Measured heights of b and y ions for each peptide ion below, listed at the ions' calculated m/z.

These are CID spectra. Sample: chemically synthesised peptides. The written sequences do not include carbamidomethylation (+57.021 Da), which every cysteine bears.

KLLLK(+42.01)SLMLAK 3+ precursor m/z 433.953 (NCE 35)
- 147.113=40 "y1"
- 218.150=60 "y2"
- 231.641=10 "y4++"
- 242.186=20 "b2"
- 288.183=80 "y5++"
- 319.734=1000 "b5++"
- 331.234=220 "y3"
- 355.270=70 "b3"
- 363.250=190 "b6++"
- 416.752=240 "y7++"
- 419.792=260 "b7++"
- 462.274=500 "y4"
- 468.354=140 "b4"
- 473.294=80 "y8++"
- 485.312=420 "b8++"
- 529.836=40 "y9++"
- 541.854=140 "b9++"
- 575.359=170 "y5"
- 577.372=190 "b10++"
- 586.378=10 "y10++"
- 638.460=60 "b5"
- 662.391=680 "y6"
- 725.492=50 "b6"
- 838.576=40 "b7"

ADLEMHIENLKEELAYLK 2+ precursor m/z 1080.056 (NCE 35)
- 423.260=70 "y3"
- 429.198=30 "b4"
- 494.297=80 "y4"
- 553.826=10 "y9++"
- 560.238=30 "b5"
- 583.779=10 "b10++"
- 607.381=120 "y5"
- 697.297=280 "b6"
- 731.911=20 "y12++"
- 736.424=100 "y6"
- 776.869=40 "b13++"
- 800.441=290 "y13++"
- 810.381=430 "b7"
- 833.411=80 "b14++"
- 865.467=440 "y7"
- 868.930=70 "b15++"
- 930.482=90 "y15++"
- 939.424=290 "b8"
- 950.461=240 "b16++"
- 987.024=1000 "y16++"
- 993.562=210 "y8"
- 1007.004=300 "b17++"
- 1044.538=50 "y17++"
- 1053.467=180 "b9"
- 1106.646=110 "y9"
- 1166.551=510 "b10"
- 1220.688=240 "y10"
- 1294.646=110 "b11"
- 1349.731=630 "y11"
- 1423.689=40 "b12"
- 1462.815=380 "y12"
- 1552.731=130 "b13"
- 1599.874=230 "y13"
- 1665.815=120 "b14"
- 1730.915=30 "y14"
- 1736.852=210 "b15"
- 1899.916=70 "b16"

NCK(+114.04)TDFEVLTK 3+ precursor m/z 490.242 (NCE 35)
- 147.113=40 "y1"
- 230.660=120 "y4++"
- 248.160=120 "y2"
- 259.113=20 "b3++"
- 275.081=210 "b2"
- 295.181=60 "y5++"
- 309.637=110 "b4++"
- 361.245=310 "y3"
- 367.150=350 "b5++"
- 368.716=370 "y6++"
- 426.229=270 "y7++"
- 440.685=290 "b6++"
- 460.313=630 "y4"
- 476.753=190 "y8++"
- 505.206=110 "b7++"
- 517.219=160 "b3"
- 554.740=260 "b8++"
- 589.356=730 "y5"
- 597.822=1000 "y9++"
- 611.282=120 "b9++"
- 618.266=100 "b4"
- 661.806=150 "b10++"
- 677.837=470 "y10++"
- 733.293=130 "b5"
- 736.424=410 "y6"
- 851.451=110 "y7"
- 880.362=20 "b6"
- 952.499=20 "y8"

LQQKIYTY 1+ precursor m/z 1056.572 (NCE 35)
- 370.208=100 "b3"
- 498.303=180 "b4"
- 559.276=20 "y4"
- 611.388=810 "b5"
- 687.371=140 "y5"
- 774.451=810 "b6"
- 815.430=160 "y6"
- 875.499=1000 "b7"

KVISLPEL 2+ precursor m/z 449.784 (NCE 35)
- 132.102=40 "y1"
- 228.171=20 "b2"
- 261.145=20 "y2"
- 319.715=30 "b6++"
- 341.255=290 "b3"
- 358.197=980 "y3"
- 384.237=80 "b7++"
- 428.287=70 "b4"
- 471.281=70 "y4"
- 541.371=1000 "b5"
- 558.313=220 "y5"
- 638.424=60 "b6"
- 671.397=40 "y6"
- 767.466=500 "b7"